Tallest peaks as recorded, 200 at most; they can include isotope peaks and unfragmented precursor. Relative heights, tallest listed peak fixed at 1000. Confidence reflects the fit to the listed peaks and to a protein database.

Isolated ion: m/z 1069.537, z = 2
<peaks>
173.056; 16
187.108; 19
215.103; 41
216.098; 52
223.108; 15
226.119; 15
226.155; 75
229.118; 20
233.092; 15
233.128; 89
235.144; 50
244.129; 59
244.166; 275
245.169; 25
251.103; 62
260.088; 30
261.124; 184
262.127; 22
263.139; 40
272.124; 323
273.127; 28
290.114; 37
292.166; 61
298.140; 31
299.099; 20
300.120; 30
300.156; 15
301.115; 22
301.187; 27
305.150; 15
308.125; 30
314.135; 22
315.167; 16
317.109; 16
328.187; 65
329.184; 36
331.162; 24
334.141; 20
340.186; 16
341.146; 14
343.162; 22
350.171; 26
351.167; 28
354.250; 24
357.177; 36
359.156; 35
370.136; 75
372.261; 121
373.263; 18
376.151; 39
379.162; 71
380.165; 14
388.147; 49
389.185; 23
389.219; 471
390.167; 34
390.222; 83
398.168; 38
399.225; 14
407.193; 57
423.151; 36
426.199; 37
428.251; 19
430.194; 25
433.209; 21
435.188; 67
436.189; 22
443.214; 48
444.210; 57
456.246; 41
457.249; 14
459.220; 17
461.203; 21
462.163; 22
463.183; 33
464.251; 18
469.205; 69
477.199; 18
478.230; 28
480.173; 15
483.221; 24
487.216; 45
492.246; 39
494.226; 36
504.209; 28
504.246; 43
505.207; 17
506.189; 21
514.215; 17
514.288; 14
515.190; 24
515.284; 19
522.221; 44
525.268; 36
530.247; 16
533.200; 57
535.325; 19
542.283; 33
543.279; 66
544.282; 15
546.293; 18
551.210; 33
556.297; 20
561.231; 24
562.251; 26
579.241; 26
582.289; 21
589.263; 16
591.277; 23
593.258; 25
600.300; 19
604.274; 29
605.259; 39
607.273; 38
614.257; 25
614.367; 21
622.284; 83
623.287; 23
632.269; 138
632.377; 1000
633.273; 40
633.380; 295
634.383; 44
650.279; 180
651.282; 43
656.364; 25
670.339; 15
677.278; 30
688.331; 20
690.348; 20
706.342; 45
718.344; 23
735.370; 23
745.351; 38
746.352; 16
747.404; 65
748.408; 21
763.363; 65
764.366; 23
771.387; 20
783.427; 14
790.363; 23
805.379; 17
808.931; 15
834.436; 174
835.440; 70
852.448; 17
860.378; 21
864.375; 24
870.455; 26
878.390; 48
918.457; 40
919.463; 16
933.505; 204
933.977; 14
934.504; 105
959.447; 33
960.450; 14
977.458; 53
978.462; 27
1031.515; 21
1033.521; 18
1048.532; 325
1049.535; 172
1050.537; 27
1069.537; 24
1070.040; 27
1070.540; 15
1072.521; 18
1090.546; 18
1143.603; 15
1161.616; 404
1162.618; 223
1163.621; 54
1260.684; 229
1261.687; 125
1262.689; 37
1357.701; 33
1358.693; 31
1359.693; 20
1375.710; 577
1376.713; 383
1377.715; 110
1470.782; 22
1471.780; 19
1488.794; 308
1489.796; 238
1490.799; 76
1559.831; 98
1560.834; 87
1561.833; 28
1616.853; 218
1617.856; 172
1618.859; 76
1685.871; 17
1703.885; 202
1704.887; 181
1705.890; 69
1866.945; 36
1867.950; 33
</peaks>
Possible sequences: {"GDVYSGAIDVIDVSDPYKPK": "99%"}
Modifications: none | Theoretical neutral mass: 2137.0579 Da | Share of listed intensity explained: 82% | Cleavages seen: 17 of 19 | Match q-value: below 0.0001 | From protein: LVIVD repeat protein (Fjoh_2960, A5FFN4) | Order not shown by the fragments: G1-D2, P19-K20
Peak identities: 173.056 b(2) | 187.108 VS internal | 215.103 DV internal | 216.098 SGA internal | 223.108 YS-CO internal | 226.155 y(2)-H2O | 229.118 ID internal | 233.092 YS-H2O internal | 233.128 PY-CO internal | 235.144 VY-CO internal | 244.129 a(3) | 244.166 y(2) | 245.169 y(2) M+1 | 251.103 YS internal | 261.124 PY internal | 262.127 PY internal M+1 | 263.139 VY internal | 272.124 b(3) | 273.127 b(3) M+1 | 290.114 YSG-H2O internal | 292.166 YK internal | 300.120 SDP internal | 300.156 AID internal | 308.125 YSG internal | 328.187 IDV internal | 329.184 SGAI internal | 350.171 VYS internal | 354.250 y(3)-H2O | 357.177 GAID internal | 372.261 y(3) | 373.263 y(3) M+1 | 376.151 DPY internal | 379.162 YSGA internal | 380.165 YSGA internal M+1 | 389.219 PYK internal | 390.222 PYK internal M+1 | 399.225 AIDV internal | 407.193 a(4) | 435.188 b(4) | 436.189 b(4) M+1 | 443.214 DVID internal | 463.183 SDPY internal | 494.226 a(5) | 504.209 b(5)-H2O | 504.246 DPYK internal | 522.221 b(5) | 535.325 y(4) | 561.231 b(6)-H2O | 579.241 b(6) | 622.284 a(7) | 623.287 a(7) M+1 | 632.269 b(7)-H2O | 632.377 y(5) | 633.273 b(7)-H2O M+1 | 633.380 y(5) M+1 | 634.383 y(5) M+2 | 650.279 b(7) | 651.282 b(7) M+1 | 735.370 a(8) | 745.351 b(8)-H2O | 746.352 b(8)-H2O M+1 | 747.404 y(6) | 748.408 y(6) M+1 | 763.363 b(8) | 764.366 b(8) M+1 | 808.931 y(15) 2+ | 834.436 y(7) | 835.440 y(7) M+1 | 852.448 y(16) 2+ | 860.378 b(9)-H2O | 878.390 b(9) | 933.505 y(8) | 933.977 y(17) 2+ | 934.504 y(8) M+1 | 959.447 b(10)-H2O | 960.450 b(10)-H2O M+1 | 977.458 b(10) | 978.462 b(10) M+1 | 1048.532 y(9) | 1049.535 y(9) M+1 | 1050.537 y(9) M+2 | 1069.537 prec 2+ | 1070.040 prec 2+ M+1 | 1070.540 prec 2+ M+2 | 1090.546 b(11) | 1143.603 y(10)-H2O | 1161.616 y(10) | 1162.618 y(10) M+1 | 1163.621 y(10) M+2 | 1260.684 y(11) | 1261.687 y(11) M+1 | 1262.689 y(11) M+2 | 1357.701 y(12)-H2O | 1375.710 y(12) | 1376.713 y(12) M+1 | 1377.715 y(12) M+2 | 1470.782 y(13)-H2O | 1471.780 y(13)-H2O M+1 | 1488.794 y(13) | 1489.796 y(13) M+1 | 1490.799 y(13) M+2 | 1559.831 y(14) | 1560.834 y(14) M+1 | 1561.833 y(14) M+2 | 1616.853 y(15) | 1617.856 y(15) M+1 | 1618.859 y(15) M+2 | 1685.871 y(16)-H2O | 1703.885 y(16) | 1704.887 y(16) M+1 | 1705.890 y(16) M+2 | 1866.945 y(17) | 1867.950 y(17) M+1

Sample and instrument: The sample is from Flavobacterium johnsoniae UW101. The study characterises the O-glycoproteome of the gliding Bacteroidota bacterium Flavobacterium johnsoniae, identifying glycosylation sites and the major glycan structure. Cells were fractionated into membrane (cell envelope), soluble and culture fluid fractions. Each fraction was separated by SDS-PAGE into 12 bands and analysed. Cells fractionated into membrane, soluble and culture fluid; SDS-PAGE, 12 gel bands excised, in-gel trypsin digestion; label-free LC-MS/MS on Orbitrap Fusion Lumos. Experimental condition: strain: UW101; extract: SDS-PAGE gel bands, trypsin digest. Cleavage enzyme: trypsin. The peptides were measured on Orbitrap Fusion Lumos.